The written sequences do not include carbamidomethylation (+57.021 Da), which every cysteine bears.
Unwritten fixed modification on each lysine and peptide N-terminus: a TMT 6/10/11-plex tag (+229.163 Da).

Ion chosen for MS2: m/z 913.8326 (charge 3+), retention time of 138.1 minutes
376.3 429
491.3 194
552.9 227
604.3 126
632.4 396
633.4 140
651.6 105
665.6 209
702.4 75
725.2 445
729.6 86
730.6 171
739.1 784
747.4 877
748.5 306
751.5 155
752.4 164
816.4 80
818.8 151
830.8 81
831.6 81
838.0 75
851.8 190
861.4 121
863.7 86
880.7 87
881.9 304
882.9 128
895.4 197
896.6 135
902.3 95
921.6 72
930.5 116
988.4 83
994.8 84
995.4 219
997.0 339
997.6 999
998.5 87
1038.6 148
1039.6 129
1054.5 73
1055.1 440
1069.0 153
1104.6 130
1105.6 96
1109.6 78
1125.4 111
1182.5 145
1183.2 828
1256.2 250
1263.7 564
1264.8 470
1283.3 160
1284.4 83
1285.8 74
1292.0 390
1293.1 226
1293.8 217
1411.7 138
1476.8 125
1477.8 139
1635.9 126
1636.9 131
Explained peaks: 491.3 y2, 751.5 y4, 1038.6 y7, 1109.6 y8, 1263.7 y10, 1635.9 y13, 818.8 y13++, 997.0 y14++, 1054.5 y15++, 747.4 b5, 1104.6 b6, 552.9 b6++, 665.6 b8++, 1476.8 b9, 739.1 b9++, 816.4 b11++, 851.8 b12++, 895.4 b13++, 930.5 b14++, 995.4 b15++, 1069.0 b16++, 1125.4 b17++, 1182.5 b18++, 921.6 b14-H2O++, 376.3 y1 or a2, 604.3 y3 or a4, 632.4 b4 or y10++, 748.5 b5 isotope, 1105.6 b6 isotope, 1264.8 y10 isotope, 1477.8 b9 isotope, 1636.9 y13 isotope
Shortlist:
1. SSLDDKPQFPGASAEFIDK: very strong
Modifications: only the fixed ones
Theoretical neutral mass: 2738.4735 Da
Mass error: +0.9 ppm
Backbone bonds with an ion: 13 of 18
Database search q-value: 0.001
From protein: 2-oxoisovalerate dehydrogenase subunit alpha, mitochondrial (BCKDHA, P12694)
Location: 46-64
Taxon: Homo sapiens
Precursor neutral mass: 2738.476 Da
Residues the ladder does not order: S1-D4, P7-Q8, P10-G11

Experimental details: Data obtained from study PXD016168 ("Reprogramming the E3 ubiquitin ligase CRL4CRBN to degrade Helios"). Origin (species): Homo sapiens. Recorded for this sample: run type: fraction series; strain: Jurkat; material: cells; health: T-cell acute lymphoblastic leukemia cell line; time: 4 hours; tmt channels: vehicle (DMSO) x3, ALV1 1 µM, ALV2 1 µM; fraction: 10. The protease used was trypsin. Fragmentation: CID; instrument: Orbitrap Fusion Lumos. Expect fragment mass errors of up to 0.5 m/z.